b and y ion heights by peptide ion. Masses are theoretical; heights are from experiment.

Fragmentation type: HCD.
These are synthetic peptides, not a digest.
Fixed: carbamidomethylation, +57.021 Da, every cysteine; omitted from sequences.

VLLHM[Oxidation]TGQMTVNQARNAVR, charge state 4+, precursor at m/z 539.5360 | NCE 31
{175.12, 170} [y1]
{213.16, 160} [b2]
{384.71, 20} [b7^2+]
{407.74, 10} [y7^2+]
{448.74, 50} [b8^2+]
{463.30, 20} [b4]
{464.76, 310} [y8^2+]
{514.29, 400} [y9^2+]
{564.82, 1000} [y10^2+]
{610.34, 40} [b5]
{610.63, 200} [y16^3+]
{630.34, 870} [y11^2+]
{648.33, 110} [y17^3+]
{686.02, 60} [y18^3+]
{694.36, 210} [y12^2+]
{711.39, 20} [b6]
{722.88, 120} [y13^2+]
{768.41, 110} [b7]
{773.40, 170} [y14^2+]
{846.92, 150} [y15^2+]
{896.47, 140} [b8]

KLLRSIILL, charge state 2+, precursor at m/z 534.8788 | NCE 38
{132.10, 260} [y1]
{242.19, 20} [b2]
{245.19, 310} [y2]
{299.71, 40} [b5^2+]
{356.25, 310} [b6^2+]
{412.79, 190} [b7^2+]
{469.33, 60} [b8^2+]
{511.37, 80} [b4]
{598.40, 140} [b5]
{711.49, 690} [b6]
{714.49, 60} [y6]
{824.57, 1000} [b7]
{827.57, 250} [y7]
{937.66, 180} [b8]
{940.66, 210} [y8]

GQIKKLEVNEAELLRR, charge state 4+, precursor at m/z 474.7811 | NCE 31
{175.12, 179} [y1]
{186.09, 513} [b2]
{279.20, 154} [y4^2+]
{299.17, 51} [b3]
{334.73, 51} [b6^2+]
{343.72, 51} [y5^2+]
{379.24, 308} [y6^2+]
{443.76, 308} [y7^2+]
{448.78, 26} [b8^2+]
{484.94, 51} [b13^3+]
{490.62, 179} [y12^3+]
{500.78, 1000} [y8^2+]
{533.32, 461} [y13^3+]
{550.31, 718} [y9^2+]
{557.39, 26} [y4]
{570.32, 51} [b10^2+]
{571.01, 539} [y14^3+]
{574.67, 51} [b15^3+]
{605.84, 77} [b11^2+]
{614.84, 436} [y10^2+]
{670.36, 26} [b12^2+]
{671.38, 513} [y11^2+]
{726.91, 51} [b13^2+]
{735.43, 590} [y12^2+]
{797.49, 26} [b7]
{799.47, 26} [y13^2+]